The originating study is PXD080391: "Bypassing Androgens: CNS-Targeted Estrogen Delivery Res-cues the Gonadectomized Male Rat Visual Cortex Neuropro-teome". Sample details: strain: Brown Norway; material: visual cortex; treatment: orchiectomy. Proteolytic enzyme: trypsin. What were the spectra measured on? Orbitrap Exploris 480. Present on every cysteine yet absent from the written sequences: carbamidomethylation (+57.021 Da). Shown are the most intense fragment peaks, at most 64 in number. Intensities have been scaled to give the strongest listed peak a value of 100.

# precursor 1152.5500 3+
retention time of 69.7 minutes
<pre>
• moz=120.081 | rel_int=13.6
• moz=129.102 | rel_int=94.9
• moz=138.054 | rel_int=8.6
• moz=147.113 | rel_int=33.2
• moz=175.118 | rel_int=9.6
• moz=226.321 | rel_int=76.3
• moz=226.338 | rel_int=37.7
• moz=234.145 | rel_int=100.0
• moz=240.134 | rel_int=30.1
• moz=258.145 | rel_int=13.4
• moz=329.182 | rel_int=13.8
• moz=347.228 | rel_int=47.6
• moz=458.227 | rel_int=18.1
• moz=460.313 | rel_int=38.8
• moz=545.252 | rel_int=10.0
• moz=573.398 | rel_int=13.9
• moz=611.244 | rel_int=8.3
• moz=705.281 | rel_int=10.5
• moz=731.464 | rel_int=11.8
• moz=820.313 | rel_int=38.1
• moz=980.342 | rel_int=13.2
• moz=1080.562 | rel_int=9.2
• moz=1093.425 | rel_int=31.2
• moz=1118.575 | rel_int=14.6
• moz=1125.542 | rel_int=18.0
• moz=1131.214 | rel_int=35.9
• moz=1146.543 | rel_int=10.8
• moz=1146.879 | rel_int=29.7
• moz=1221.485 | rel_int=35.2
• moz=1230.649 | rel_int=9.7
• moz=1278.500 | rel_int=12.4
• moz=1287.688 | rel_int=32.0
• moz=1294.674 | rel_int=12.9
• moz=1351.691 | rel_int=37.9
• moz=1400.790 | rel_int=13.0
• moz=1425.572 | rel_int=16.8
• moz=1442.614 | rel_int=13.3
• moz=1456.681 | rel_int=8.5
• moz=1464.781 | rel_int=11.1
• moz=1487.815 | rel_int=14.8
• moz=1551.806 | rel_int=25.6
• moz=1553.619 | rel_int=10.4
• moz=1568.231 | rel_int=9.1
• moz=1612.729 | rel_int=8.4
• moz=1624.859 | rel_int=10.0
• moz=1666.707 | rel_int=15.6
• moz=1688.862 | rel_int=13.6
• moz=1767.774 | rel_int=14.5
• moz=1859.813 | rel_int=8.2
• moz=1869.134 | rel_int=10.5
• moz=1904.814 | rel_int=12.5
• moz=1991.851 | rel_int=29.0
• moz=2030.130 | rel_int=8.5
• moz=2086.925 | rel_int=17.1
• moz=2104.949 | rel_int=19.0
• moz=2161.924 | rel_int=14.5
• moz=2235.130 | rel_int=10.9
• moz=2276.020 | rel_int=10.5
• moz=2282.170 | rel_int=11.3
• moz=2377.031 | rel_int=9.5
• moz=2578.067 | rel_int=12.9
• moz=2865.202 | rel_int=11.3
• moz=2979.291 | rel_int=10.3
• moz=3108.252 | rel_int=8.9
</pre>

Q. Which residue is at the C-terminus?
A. K (lysine).

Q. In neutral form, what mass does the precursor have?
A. Mass (neutral) 3454.628 Da, computed as (m/z − 1.00728) × 3.

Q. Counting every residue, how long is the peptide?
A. Residues: 33.

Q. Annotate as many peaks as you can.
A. 234.145 is y2 | 129.102 is y1-H2O | 347.228 is y3 | 460.313 is y4 | 820.313 is b7 | 1351.691 is y15 | 1131.214 is parent-CH4SO(3+) | 1221.485 is b10 | 147.113 is y1 | 1287.688 is y15-CH4SO | 1093.425 is b9 | 240.134 is b2-H2O | 1146.879 is parent-NH3(3+) | 1991.851 is b17 | 1551.806 is y17 | 2104.949 is b18 | 458.227 is b4 | 2086.925 is b18-H2O | 1425.572 is b12 | 1666.707 is b14 | 2161.924 is b19 | 1767.774 is b15 | 573.398 is y5 | 329.182 is b3 | 1688.862 is y18 | 120.081 is imm. F | 258.145 is b2 | 980.342 is b8 | 1294.674 is y14 | 1904.814 is b16 | 1278.500 is b11 | 731.464 is y7 | 2865.202 is b28-H2O | 1464.781 is y16 | 2235.130 is y23 | 1146.543 is parent-H2O(3+) | 705.281 is b6 | 2276.020 is b21 | 1553.619 is b13 | 2979.291 is b29-NH3 | 545.252 is b5 | 1624.859 is y18-CH4SO | 2377.031 is b22 | 1080.562 is y22-H2O(2+) | 611.244 is b10(2+)

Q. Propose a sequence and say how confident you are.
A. KEAESCDCLQGFQLTHSLGGGTGSGM(+15.99)GTLLISK [99%]

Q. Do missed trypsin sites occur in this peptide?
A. The enzyme failed to cut after K1, giving a count of 1.

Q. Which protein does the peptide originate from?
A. Tubulin beta-4B chain (Tubb4b, Q6P9T8), residues 122 to 154 (other genes whose proteins hold it: 3).

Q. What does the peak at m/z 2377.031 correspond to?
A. The m/z 2377.031 peak is b22, meaning the first 22 residues (KEAESCDCLQGFQLTHSLGGGT), charge 1+.